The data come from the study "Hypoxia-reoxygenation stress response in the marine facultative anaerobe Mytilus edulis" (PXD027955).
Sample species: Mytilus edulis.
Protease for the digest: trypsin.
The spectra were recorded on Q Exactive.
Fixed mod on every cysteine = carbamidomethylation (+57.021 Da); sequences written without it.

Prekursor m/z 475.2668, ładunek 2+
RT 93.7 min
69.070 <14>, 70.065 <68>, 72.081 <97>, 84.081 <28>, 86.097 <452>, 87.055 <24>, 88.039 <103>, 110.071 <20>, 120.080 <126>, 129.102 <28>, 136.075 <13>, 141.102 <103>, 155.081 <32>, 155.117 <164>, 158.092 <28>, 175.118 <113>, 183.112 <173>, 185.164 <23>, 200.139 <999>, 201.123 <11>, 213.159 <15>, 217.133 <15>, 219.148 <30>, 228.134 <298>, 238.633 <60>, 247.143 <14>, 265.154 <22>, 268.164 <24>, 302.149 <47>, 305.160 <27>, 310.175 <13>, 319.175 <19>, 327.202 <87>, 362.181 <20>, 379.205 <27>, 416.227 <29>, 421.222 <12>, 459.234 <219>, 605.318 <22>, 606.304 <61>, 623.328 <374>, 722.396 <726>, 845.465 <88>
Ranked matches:
1. NIVFPGFR: confident
Molecular formula: C46H68N12O10; Share of listed intensity explained: 82%; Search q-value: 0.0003
Explained peaks: 200.139 a2; 722.396 y6; 86.097 imm(L/I); 623.328 y5; 228.134 b2; 459.234 y4-NH3; 120.080 imm(F); 175.118 y1; 72.081 imm(V); 327.202 b3; 70.065 imm(P); 606.304 y5-NH3; 238.633 y4++; 302.149 int(FPG); 155.081 int(PG); 219.148 int(VF-CO); 158.092 y1-NH3; 305.160 y2-NH3; 379.205 y3; 87.055 a1; 185.164 int(IV-CO); 362.181 y3-NH3; 213.159 int(IV); 247.143 int(VF); 310.175 b3-NH3